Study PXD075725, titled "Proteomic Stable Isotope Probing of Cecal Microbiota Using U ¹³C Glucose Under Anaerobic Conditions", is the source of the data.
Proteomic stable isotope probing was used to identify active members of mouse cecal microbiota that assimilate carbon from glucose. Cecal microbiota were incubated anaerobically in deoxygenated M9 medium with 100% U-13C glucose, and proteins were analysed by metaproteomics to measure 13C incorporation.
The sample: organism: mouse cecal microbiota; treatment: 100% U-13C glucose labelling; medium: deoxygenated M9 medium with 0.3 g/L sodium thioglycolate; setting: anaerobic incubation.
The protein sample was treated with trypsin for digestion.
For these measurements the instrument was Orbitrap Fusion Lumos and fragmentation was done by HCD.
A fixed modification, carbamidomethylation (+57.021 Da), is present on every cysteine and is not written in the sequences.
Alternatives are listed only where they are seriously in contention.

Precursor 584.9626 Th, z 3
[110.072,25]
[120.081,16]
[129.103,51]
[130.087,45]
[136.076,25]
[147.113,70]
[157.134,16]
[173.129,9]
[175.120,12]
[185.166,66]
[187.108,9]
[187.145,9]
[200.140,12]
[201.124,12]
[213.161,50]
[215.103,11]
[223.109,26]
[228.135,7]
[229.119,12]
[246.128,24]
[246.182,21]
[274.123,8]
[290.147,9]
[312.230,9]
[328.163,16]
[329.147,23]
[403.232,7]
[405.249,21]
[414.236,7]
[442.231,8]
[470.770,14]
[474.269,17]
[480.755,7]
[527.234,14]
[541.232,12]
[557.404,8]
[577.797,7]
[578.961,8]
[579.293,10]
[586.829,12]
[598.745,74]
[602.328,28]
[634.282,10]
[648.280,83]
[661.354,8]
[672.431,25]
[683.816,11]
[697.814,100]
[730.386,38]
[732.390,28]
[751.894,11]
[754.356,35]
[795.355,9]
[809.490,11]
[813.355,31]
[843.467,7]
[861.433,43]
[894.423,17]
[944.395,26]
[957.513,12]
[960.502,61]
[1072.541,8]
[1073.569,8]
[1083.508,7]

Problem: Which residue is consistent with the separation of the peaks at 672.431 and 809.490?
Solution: Spacing 137.059 -> histidine (H), residue mass 137.059.

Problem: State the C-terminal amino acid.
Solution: It is lysine (K).

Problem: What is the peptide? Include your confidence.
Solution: SYNRYEMHDVVLVK - confident

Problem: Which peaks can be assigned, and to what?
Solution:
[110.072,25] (immonium H)
[120.081,16] (?)
[129.103,51] (y1-H2O)
[130.087,45] (y1-NH3)
[136.076,25] (immonium Y)
[147.113,70] (y1)
[157.134,16] (?)
[173.129,9] (?)
[175.120,12] (?)
[185.166,66] (int VL-CO)
[187.108,9] (int DV-CO)
[187.145,9] (?)
[200.140,12] (?)
[201.124,12] (?)
[213.161,50] (int VL)
[215.103,11] (int DV)
[223.109,26] (a2)
[228.135,7] (?)
[229.119,12] (?)
[246.128,24] (?)
[246.182,21] (y2)
[274.123,8] (?)
[290.147,9] (?)
[312.230,9] (int VVL)
[328.163,16] (?)
[329.147,23] (?)
[403.232,7] (?)
[405.249,21] (y7²⁺)
[414.236,7] (?)
[442.231,8] (?)
[470.770,14] (y8²⁺)
[474.269,17] (?)
[480.755,7] (?)
[527.234,14] (?)
[541.232,12] (b8²⁺)
[557.404,8] (y5)
[577.797,7] (?)
[578.961,8] (parent-H2O³⁺)
[579.293,10] (parent-NH3³⁺)
[586.829,12] (?)
[598.745,74] (b9²⁺)
[602.328,28] (?)
[634.282,10] (?)
[648.280,83] (b10²⁺)
[661.354,8] (?)
[672.431,25] (y6)
[683.816,11] (?)
[697.814,100] (b11²⁺)
[730.386,38] (?)
[732.390,28] (?)
[751.894,11] (y12²⁺)
[754.356,35] (b12²⁺)
[795.355,9] (?)
[809.490,11] (y7)
[813.355,31] (b6)
[843.467,7] (?)
[861.433,43] (?)
[894.423,17] (?)
[944.395,26] (b7)
[957.513,12] (?)
[960.502,61] (?)
[1072.541,8] (?)
[1073.569,8] (?)
[1083.508,7] (?)

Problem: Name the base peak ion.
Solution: Identity of m/z 697.814: b11²⁺ - the first 11 residues (SYNRYEMHDVV), charge 2+.